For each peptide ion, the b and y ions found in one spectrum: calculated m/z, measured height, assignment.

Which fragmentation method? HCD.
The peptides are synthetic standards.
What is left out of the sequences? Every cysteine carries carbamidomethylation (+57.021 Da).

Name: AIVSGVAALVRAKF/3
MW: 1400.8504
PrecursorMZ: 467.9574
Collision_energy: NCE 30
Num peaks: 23
166.086 9 y1
185.128 96 b2
284.197 11 b3
294.181 5 y2
365.218 5 y3
367.240 3 y6++
371.229 3 b4
402.758 6 y7++
438.277 28 y8++
487.811 10 y9++
516.322 36 y10++
521.319 17 y4
527.319 2 b6
559.838 88 y11++
598.356 5 b7
609.372 70 y12++
620.388 39 y5
733.472 44 y6
804.509 66 y7
875.546 100 y8
974.615 7 y9
1031.636 16 y10
1118.668 8 y11

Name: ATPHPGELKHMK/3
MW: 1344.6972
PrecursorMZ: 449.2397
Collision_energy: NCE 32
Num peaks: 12
147.113 17 y1
173.092 31 b2
278.153 12 y2
328.699 8 y5++
415.212 23 y3
421.731 2 y7++
470.258 68 y8++
538.787 21 y9++
587.313 19 y10++
600.303 6 b11++
842.455 13 y7
939.508 100 y8

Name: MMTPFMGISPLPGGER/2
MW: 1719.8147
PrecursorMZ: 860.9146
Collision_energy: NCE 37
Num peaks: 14
175.119 19 y1
263.088 26 b2
364.136 12 b3
515.257 53 y5
628.341 5 y6
725.394 65 y7
795.394 6 y15++
812.426 100 y8
925.510 23 y9
982.532 97 y10
1113.572 74 y11
1260.641 24 y12
1357.693 56 y13
1458.741 6 y14

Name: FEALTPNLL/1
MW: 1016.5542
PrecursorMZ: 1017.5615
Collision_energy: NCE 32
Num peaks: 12
132.102 1 y1
245.186 4 y2
277.118 26 b2
348.155 47 b3
359.229 7 y3
456.282 100 y4
461.239 7 b4
557.329 19 y5
562.287 10 b5
659.340 1 b6
773.383 2 b7
886.467 2 b8

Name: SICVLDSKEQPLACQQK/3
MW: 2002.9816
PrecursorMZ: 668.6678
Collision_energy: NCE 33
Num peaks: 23
147.113 13 y1
201.123 34 b2
275.171 8 y2
361.154 45 b3
403.230 7 y3
422.721 18 y7++
460.222 10 b4
563.261 25 y4
615.319 11 y10++
634.298 41 y5
658.835 29 y11++
716.348 31 y12++
747.382 12 y6
772.891 66 y13++
822.425 34 y14++
844.435 100 y7
902.440 54 y15++
903.460 28 b8
972.493 8 y8
1032.503 5 b9
1101.536 15 y9
1316.663 4 y11
1431.690 5 y12

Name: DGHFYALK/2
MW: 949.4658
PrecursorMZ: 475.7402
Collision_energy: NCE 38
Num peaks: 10
147.113 100 y1
260.197 21 y2
310.115 55 b3
331.234 12 y3
389.716 12 y6++
457.183 27 b4
494.297 11 y4
620.246 25 b5
641.366 19 y5
691.283 24 b6

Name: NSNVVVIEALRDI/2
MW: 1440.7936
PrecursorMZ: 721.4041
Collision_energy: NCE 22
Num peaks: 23
132.102 7 y1
202.082 23 b2
247.129 10 y2
316.125 32 b3
403.230 23 y3
415.194 72 b4
514.262 39 b5
516.314 18 y4
587.351 24 y5
598.343 27 b11++
613.330 34 b6
664.383 8 y12++
716.394 38 y6
726.414 11 b7
829.478 65 y7
855.457 9 b8
926.494 8 b9
928.546 85 y8
1027.615 100 y9
1039.578 8 b10
1126.683 20 y10
1195.679 12 b11
1240.726 8 y11

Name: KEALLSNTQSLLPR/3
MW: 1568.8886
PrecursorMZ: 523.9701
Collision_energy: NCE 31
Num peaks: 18
175.119 12 y1
258.145 4 b2
272.172 35 y2
329.182 4 b3
357.219 2 y6++
385.256 39 y3
407.743 2 y7++
429.240 21 b8++
442.266 17 b4
498.340 28 y4
536.785 4 b10++
555.350 28 b5
585.372 100 y5
642.382 12 b6
713.430 25 y6
756.425 15 b7
814.478 6 y7
857.473 8 b8

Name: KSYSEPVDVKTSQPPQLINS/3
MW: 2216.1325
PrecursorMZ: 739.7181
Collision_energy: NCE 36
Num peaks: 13
106.050 23 y1
216.134 16 b2
220.093 93 y2
333.177 12 y3
595.272 90 b5
661.335 21 b12++
725.365 100 b13++
768.425 61 y7
791.393 26 b7
886.447 74 b16++
906.420 41 b8
942.989 34 b17++
1005.489 45 b9

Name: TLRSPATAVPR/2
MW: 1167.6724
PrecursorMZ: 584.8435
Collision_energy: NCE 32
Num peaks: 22
175.119 26 y1
215.139 22 b2
272.166 35 y5++
272.172 35 y2
356.211 5 y7++
364.208 4 b7++
371.240 41 y3
399.727 16 y8++
442.277 4 y4
449.261 2 b9++
458.272 14 b4
477.778 16 y9++
534.320 8 y10++
543.325 9 y5
555.325 3 b5
614.362 4 y6
626.362 3 b6
711.415 70 y7
727.410 6 b7
798.447 100 y8
897.515 66 b9
994.568 9 b10

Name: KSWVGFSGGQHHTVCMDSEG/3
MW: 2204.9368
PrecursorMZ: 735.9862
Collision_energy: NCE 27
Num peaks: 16
205.082 15 y2
216.134 6 b2
292.114 18 y3
501.282 7 b4
538.181 4 y5
698.212 7 y6
707.777 7 y13++
754.873 38 b14++
834.889 49 b15++
900.409 44 b16++
902.872 8 y17++
957.922 100 b17++
995.912 7 y18++
1001.438 64 b18++
1039.428 14 y19++
1171.564 7 b11

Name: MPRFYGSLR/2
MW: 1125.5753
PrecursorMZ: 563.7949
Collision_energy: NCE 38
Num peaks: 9
175.119 100 y1
288.203 5 y2
432.257 9 y4
498.275 9 y8++
595.320 14 y5
742.388 35 y6
752.355 8 b6
839.387 20 b7
952.471 9 b8

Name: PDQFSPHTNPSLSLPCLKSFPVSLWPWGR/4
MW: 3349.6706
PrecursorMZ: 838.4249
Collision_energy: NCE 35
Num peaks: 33
175.119 35 y1
213.087 46 b2
232.140 9 y2
258.140 14 y4++
341.146 38 b3
405.182 10 b7++
418.220 10 y3
455.706 5 b8++
488.214 8 b4
512.728 13 b9++
515.273 92 y4
575.246 10 b5
604.770 6 b11++
661.312 4 b12++
672.299 4 b6
677.361 4 y17+++
701.352 39 y5
730.396 9 y12++
809.358 12 b7
817.411 6 b22+++
901.468 37 y7
910.405 5 b8
915.480 27 y15++
1000.536 13 y8
1024.448 13 b9
1040.520 9 b27+++
1097.589 100 y9
1244.657 25 y10
1331.690 41 y11
1408.649 7 b13
1459.784 12 y12
1521.733 6 b14
1829.952 10 y15